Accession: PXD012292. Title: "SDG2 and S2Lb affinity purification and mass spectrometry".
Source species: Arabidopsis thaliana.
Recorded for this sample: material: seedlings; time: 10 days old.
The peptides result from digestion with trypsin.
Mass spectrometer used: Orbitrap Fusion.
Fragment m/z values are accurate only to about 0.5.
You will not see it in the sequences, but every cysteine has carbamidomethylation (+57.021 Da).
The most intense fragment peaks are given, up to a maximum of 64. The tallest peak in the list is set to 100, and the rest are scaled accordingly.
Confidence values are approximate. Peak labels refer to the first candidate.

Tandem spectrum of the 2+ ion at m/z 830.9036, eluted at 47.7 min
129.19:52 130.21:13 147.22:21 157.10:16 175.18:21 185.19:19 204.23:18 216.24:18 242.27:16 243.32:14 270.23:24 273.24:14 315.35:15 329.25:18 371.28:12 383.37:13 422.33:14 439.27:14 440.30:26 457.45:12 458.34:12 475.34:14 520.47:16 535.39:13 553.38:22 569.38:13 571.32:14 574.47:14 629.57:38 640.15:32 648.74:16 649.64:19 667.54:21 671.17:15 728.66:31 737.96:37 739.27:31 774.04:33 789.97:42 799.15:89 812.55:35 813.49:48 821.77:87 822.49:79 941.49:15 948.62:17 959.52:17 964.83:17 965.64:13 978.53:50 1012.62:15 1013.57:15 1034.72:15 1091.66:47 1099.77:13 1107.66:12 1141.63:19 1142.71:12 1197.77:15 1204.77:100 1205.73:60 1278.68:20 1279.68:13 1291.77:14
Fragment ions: y1 +K = 147.22, y2 +G = 204.23, y9 = 1012.62, y10 +E = 1141.63, y10^2 = 571.32, y11 +H = 1278.68, y11^2 = 640.15, b2 +[Acetyl]-LN = 270.23, b3 +I = 383.37, b4 +H = 520.47, b6 +EY = 812.55, b10 = 1197.77, y1-18 = 129.19, a2 = 242.27, prec-18^2 = 821.77, y10 iso1 = 1142.71, y11 iso1 = 1279.68
Peptide: [Acetyl]-LNIHEYQGAELM[Oxidation]GK (prob. 70%)
Observed mass: 1659.793 Da